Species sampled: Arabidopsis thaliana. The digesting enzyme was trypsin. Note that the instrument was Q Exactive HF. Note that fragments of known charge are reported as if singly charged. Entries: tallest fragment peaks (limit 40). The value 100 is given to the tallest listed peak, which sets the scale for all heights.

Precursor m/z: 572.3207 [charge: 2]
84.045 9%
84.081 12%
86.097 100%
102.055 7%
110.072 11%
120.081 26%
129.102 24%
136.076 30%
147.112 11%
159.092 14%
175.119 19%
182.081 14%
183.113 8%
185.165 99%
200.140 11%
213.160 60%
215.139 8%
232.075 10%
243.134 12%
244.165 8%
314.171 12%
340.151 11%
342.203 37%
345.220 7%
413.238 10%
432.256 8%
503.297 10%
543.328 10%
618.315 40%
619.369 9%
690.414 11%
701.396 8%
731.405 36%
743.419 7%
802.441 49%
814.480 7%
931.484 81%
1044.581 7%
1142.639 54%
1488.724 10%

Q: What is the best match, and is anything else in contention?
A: VLEALS[Formyl]ASGLR
How sure: fairly high, 90%

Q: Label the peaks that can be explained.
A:
immonium E-H2O	84.045
immonium L/I	86.097
immonium E	102.055
y(1)+	175.119
a(2)+	185.165
b(2)+	213.160
int LE-CO	215.139
int LE	243.134
int LEA	314.171
b(3)+	342.203
y(3)+	345.220
b(4)+	413.238
y(4)+	432.256
y(5)+	503.297
y(6)+	618.315
y(7)+	731.405
y(8)+	802.441
y(9)+	931.484
y(10)+	1044.581

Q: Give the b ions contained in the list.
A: b2, b3 and b4.

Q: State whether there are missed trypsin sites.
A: There are none.

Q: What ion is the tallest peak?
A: The peak at m/z 86.097 is the ion immonium L/I, which here means the immonium ion of leucine or isoleucine.